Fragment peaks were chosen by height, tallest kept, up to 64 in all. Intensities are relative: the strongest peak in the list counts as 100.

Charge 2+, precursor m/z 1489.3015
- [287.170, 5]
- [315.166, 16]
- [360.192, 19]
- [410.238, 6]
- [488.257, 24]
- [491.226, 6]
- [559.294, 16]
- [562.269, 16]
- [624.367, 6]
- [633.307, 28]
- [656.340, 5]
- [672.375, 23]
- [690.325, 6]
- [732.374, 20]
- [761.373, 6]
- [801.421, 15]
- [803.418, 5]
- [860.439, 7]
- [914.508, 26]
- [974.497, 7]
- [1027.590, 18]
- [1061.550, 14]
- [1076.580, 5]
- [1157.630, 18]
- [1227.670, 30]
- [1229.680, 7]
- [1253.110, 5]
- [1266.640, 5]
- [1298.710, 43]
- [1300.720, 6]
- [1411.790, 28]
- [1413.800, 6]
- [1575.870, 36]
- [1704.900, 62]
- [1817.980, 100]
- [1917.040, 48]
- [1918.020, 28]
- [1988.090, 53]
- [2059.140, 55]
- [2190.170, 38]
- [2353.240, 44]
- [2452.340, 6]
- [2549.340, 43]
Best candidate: ISVGAPVYMAAVIEYLAAEILELAGNAAR with an M+2 precursor (highly likely)
Modifications: none
Theoretical neutral mass: 2974.5838 Da
Bond coverage: 10 of 28
Precursor neutral mass: 2976.588 Da (M+2 peak)
Order taken from the database: I1-V7, Y8-Y15, A18-E19, G25-R29
Ion assignments: 315.17 internal SVGA | 360.19 internal PVY | 410.24 b5-H2O | 488.26 y5 | 559.29 y6 | 562.27 internal PVYMA | 624.37 b7 | 633.31 internal PVYMAA | 672.38 y7 | 801.42 y8 | 914.51 y9 | 1027.59 y10 | 1227.67 y12 | 1298.71 y13 | 1411.79 y14

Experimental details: Source organism: Mus musculus. Recorded for this sample: material: brain. Digestion was done with trypsin. The measurements were made on Q Exactive.